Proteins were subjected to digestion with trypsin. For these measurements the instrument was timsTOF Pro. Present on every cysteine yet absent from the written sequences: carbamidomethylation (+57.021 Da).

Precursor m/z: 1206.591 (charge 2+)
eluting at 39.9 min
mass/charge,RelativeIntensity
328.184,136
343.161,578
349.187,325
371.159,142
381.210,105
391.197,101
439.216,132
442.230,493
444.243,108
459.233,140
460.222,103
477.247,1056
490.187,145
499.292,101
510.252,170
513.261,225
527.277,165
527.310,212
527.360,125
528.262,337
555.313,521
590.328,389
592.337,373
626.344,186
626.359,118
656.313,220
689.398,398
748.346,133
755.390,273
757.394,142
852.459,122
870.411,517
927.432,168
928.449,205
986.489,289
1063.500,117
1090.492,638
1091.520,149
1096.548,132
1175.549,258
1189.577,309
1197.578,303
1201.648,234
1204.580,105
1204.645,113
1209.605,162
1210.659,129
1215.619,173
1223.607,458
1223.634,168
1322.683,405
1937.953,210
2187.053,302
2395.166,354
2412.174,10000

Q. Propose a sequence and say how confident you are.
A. VQDVLAEDGYVQQDYVIQMAK (99%)

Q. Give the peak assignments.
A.
328.184  int(DVL)
343.161  b3
349.187  y3
391.197  int(YVQ)
442.230  b4
459.233  y4-H2O
460.222  y4-NH3
477.247  y4
555.313  b5
590.328  y5
626.344  b6
689.398  y6
755.390  b7
852.459  y7
870.411  b8
927.432  b9
1090.492  b10
1189.577  b11
1197.578  precursor-H2O^2
1223.607  y10
1322.683  y11
2412.174  precursor